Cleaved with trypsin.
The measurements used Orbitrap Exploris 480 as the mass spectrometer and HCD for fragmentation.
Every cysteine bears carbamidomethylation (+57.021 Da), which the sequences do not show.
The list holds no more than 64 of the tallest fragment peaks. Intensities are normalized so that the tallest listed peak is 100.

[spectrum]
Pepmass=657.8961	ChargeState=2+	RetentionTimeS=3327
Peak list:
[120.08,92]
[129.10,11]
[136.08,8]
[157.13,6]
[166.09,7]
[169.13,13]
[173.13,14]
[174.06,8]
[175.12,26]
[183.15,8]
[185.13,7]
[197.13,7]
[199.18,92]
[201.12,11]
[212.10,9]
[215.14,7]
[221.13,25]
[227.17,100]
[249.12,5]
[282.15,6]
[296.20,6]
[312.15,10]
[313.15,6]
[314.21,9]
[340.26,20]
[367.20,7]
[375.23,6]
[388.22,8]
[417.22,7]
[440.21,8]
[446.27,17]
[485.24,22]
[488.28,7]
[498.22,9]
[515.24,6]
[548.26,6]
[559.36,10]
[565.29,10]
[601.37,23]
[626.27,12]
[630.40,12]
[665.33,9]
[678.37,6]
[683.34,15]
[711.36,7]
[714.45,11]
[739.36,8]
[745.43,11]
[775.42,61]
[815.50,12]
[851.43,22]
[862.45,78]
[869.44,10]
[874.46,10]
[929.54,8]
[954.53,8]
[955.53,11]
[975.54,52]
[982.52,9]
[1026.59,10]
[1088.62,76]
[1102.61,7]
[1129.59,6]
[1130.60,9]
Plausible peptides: {"LILLSPIWGFR": 0.99}
Chemical formula: C66H103N15O13
Precursor mass error: -6.3 ppm
Share of listed intensity explained: 59%
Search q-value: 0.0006
Neutral mass: 1313.778 Da
Interpreted peaks: [(120.08, "Imm-F"), (173.13, "internal LS-CO"), (175.12, "y(1)+"), (199.18, "a(2)+"), (201.12, "internal LS"), (227.17, "b(2)+"), (296.20, "internal LLS-H2O"), (314.21, "internal LLS"), (340.26, "b(3)+"), (388.22, "y(6)++"), (548.26, "y(4)-NH3+"), (565.29, "y(4)+"), (678.37, "y(5)+"), (775.42, "y(6)+"), (862.45, "y(7)+"), (975.54, "y(8)+"), (1088.62, "y(9)+")]